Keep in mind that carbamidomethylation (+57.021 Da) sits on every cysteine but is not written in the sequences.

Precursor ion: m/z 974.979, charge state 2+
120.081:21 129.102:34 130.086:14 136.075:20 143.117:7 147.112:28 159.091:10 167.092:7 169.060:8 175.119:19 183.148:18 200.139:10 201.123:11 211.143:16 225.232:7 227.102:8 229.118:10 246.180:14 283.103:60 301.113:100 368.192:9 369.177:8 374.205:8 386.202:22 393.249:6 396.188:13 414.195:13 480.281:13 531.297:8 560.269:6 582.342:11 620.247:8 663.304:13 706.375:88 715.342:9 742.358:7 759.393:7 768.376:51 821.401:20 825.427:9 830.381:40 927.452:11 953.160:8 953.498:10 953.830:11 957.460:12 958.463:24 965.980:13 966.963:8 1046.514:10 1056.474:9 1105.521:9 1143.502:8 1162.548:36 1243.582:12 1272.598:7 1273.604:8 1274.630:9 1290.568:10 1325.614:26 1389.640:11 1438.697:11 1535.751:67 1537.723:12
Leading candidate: EGNLPLYGFHDPESFVK
Match confidence: 99%
Share of listed intensity explained: 69%
Bonds covered: 13 of 16
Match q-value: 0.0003
Protein match: 6-phosphogluconate dehydrogenase, decarboxylating 2 (PGD2, Q9FWA3)
Residues: 51-67
Precursor neutral mass: 1947.943 Da
Peaks accounted for: imm(F) 120.081, y1-H2O 129.102, y1-NH3 130.086, imm(Y) 136.075, y1 147.112, b2-H2O 169.060, internal LP-CO 183.148, internal LP 211.143, internal PE 227.102, y2 246.180, b3-H2O 283.103, b3 301.113, internal PLY 374.205, a4 386.202, y3 393.249, b4-H2O 396.188, b4 414.195, y4 480.281, internal PESFV 560.269, y11(2+) 663.304, y6 706.375, y13(2+) 768.376, y7 821.401, y8 958.463, y9 1105.521, y10 1162.548, b11 1243.582, y11 1325.614, y12 1438.697, y13 1535.751

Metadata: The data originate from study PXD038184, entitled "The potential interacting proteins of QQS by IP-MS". Source organism: Arabidopsis thaliana. Recorded for this sample: material: anthers; time: flower stage 12-15; extract: immunoprecipitate. Protein digestion was performed with trypsin. Fragment spectra were generated by HCD and measured on LTQ.